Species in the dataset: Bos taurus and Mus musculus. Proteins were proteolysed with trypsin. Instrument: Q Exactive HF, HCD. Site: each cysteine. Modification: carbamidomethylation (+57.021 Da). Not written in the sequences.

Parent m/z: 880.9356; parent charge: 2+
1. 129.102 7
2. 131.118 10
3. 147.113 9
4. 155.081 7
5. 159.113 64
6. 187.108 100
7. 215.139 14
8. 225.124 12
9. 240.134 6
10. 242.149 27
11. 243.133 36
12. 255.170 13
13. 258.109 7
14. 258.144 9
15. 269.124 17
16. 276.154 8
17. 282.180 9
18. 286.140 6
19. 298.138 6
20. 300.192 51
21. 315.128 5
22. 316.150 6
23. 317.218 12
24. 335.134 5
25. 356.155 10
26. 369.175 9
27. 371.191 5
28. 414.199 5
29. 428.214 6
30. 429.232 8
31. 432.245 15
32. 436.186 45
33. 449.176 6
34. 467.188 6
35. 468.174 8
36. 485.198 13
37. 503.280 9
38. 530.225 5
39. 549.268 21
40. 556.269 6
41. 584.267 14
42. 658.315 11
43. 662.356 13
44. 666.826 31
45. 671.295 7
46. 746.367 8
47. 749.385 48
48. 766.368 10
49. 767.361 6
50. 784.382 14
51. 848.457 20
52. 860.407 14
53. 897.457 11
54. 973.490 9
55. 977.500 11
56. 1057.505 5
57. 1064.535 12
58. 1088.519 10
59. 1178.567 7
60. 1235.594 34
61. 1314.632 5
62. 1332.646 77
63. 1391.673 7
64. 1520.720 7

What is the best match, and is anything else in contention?
SVLEPGNSEVSLICEK (very likely, 90%)

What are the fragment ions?
mz,ion
129.10,y(1)-H2O
147.11,y(1)
155.08,int PG
159.11,a(2)
187.11,b(2)
215.14,int LE-CO
225.12,int LE-H2O
243.13,int LE
258.14,y(2)-H2O
269.12,int PGN
276.15,y(2)
282.18,b(3)-H2O
298.14,int SEV-H2O
300.19,b(3)
316.15,int SEV
356.16,int PGNS
429.23,b(4)
436.19,y(3)
485.20,int PGNSE
549.27,y(4)
584.27,int PGNSEV
658.32,y(12)-NH3++
662.36,y(5)
666.83,y(12)++
749.39,y(6)
766.37,b(8)-H2O
767.36,b(8)-NH3
784.38,b(8)
848.46,y(7)
977.50,y(8)
1064.54,y(9)
1178.57,y(10)
1235.59,y(11)
1314.63,y(12)-H2O
1332.65,y(12)